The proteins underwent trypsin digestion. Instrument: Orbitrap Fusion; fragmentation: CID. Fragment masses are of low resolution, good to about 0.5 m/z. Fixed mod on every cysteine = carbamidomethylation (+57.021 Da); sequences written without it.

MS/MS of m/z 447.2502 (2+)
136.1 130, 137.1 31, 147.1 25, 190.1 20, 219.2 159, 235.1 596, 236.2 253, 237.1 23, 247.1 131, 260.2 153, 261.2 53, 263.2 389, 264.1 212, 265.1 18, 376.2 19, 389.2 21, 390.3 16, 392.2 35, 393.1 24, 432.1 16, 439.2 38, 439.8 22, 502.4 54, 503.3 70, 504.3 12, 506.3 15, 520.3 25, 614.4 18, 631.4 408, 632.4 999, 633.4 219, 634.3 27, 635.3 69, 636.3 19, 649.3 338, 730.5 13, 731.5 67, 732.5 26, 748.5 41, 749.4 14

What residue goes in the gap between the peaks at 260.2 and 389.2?
Subtraction gives 129.0, which matches the residue mass of glutamate (E) (129.0).

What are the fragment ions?
147.1 (y1+), 235.1 (a2+), 260.2 (y2+), 263.2 (b2+), 389.2 (y3+), 392.2 (b3+), 502.4 (y4+), 631.4 (y5+)

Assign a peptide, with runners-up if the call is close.
YVELEIK
Match confidence: confident